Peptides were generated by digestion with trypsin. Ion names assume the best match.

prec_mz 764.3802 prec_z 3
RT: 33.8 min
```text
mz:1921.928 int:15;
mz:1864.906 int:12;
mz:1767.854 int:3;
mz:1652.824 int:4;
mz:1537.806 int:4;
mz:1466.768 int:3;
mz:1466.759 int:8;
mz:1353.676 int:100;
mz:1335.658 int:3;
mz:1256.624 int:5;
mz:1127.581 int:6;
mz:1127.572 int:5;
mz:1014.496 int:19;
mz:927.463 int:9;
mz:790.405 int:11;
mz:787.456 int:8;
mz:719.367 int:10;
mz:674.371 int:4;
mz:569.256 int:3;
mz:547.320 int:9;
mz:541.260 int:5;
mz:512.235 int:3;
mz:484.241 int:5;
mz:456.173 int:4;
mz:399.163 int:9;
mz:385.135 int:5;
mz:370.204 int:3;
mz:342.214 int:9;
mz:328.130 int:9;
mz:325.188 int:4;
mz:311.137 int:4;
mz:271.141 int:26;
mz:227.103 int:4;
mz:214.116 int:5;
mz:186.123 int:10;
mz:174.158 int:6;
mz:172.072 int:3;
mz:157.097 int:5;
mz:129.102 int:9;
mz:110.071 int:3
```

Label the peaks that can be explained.
547.320 = y_5; 719.367 = y_7 +GD; 790.405 = y_8 +A; 927.463 = y_9 +H; 1014.496 = y_10 +S; 1127.581 = y_11 +I; 1256.624 = y_12 +E; 1353.676 = y_13 +P; 1466.759 = y_14 +L; 1537.806 = y_15 +A; 1652.824 = y_16 +D; 1767.854 = y_17 +D; 1864.906 = y_18 +P; 1921.928 = y_19 +G; 157.097 = b_2 +VG; 271.141 = b_3 +N; 1335.658 = y_13-H2O; 129.102 = a_2; 172.072 = internal GN; 227.103 = internal PE; 385.135 = internal GPDD; 512.235 = internal PDDAL; 110.071 = imm(H)

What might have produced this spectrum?
VGNVGPDDALPEISHAGDVATTR (99%)